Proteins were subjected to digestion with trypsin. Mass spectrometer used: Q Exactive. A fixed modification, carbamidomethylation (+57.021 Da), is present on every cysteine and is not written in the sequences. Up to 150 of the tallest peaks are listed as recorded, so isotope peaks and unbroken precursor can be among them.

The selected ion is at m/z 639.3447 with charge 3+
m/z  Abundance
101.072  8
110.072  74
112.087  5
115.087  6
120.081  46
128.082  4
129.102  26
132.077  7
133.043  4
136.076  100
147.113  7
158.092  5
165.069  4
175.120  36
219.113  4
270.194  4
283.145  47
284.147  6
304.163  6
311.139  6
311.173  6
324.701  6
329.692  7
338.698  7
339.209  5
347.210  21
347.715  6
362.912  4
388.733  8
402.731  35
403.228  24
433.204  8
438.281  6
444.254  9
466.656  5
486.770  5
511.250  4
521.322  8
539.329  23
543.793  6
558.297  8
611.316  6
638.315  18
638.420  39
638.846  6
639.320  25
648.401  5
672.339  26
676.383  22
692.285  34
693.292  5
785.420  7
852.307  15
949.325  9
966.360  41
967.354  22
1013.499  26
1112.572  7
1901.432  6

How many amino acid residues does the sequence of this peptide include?
Length: 17 residues.

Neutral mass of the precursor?
Result 1915.012 Da; calc: (m/z − 1.00728) × 3.

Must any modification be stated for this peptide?
No.

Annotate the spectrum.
[(175.120, "y1"), (347.210, "y3"), (444.254, "y4"), (558.297, "y5"), (672.339, "y6"), (785.420, "y7"), (1013.499, "y9"), (1112.572, "y10"), (270.194, "b2"), (438.281, "b4"), (539.329, "b5"), (676.383, "b6"), (338.698, "b6^2"), (402.731, "b7^2"), (158.092, "y1-17"), (521.322, "b5-18"), (329.692, "b6-18^2"), (101.072, "Q immonium"), (110.072, "H immonium"), (112.087, "R-17 immonium")]

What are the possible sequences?
RLPATHQVNNINNPTAR
Certainty: secure
Close rivals: nothing close

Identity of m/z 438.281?
What appears at m/z 438.281 is b4, namely the first 4 residues (RLPA), charge 1+.

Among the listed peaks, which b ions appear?
b2, b4, b5, b6 and b7.

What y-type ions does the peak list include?
y1, y3, y4, y5, y6, y7, y9 and y10.

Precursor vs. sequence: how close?
The calculated m/z comes out at 639.3452, for an error of -0.7 ppm.